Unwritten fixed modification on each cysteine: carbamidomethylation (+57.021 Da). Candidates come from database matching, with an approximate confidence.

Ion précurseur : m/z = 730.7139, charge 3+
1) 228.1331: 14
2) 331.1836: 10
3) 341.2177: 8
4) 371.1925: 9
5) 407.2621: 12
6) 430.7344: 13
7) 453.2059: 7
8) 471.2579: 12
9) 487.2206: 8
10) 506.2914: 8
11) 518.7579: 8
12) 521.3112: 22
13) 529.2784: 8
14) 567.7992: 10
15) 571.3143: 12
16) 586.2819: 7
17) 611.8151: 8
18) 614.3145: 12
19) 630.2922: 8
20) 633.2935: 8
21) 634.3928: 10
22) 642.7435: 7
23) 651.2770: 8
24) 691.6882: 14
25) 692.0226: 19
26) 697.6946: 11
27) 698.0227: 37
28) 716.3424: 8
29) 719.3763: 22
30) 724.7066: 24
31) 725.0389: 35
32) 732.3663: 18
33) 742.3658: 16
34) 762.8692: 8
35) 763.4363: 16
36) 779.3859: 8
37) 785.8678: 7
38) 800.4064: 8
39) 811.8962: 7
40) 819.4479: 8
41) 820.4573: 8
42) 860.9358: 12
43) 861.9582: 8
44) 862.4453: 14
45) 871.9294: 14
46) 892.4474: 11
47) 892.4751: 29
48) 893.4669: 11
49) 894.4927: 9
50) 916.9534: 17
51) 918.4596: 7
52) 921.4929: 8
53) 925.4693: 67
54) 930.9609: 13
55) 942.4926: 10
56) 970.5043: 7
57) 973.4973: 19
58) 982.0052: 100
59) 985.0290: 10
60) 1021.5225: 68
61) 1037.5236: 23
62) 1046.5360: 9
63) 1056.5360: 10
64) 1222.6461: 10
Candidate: VQLENEKQSLEEEINFLK
Reliability: confident, 99%
Mods: none
Formula: C96H156N24O34
Monoisotopic mass: 2189.1216 Da
Precursor mass error: -0.8 ppm
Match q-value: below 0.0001
Order not fixed by the main ion series: N5-S9, F16-K18
What each peak is: {"b2": 228.1331, "b3": 341.2177, "int QLE": 371.1925, "y3": 407.2621, "y4": 521.3112, "y9^2+": 567.7992, "y5": 634.3928, "y17^3+": 697.6946, "precursor-18^3+": 724.7066, "precursor-17^3+": 725.0389, "y6": 763.4363, "y14^2+": 860.9358, "b15^2+": 892.4474, "y7": 892.4751, "y15-17^2+": 916.9534, "y15^2+": 925.4693, "y16-17^2+": 973.4973, "y16^2+": 982.0052, "y8": 1021.5225, "y17-17^2+": 1037.5236, "b9": 1056.5360}

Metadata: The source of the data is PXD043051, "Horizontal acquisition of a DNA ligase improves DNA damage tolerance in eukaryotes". Taxon: Adineta vaga. Experimental condition: material: whole animal soluble protein extract. Proteins were subjected to digestion with trypsin. Spectrometer: timsTOF Pro.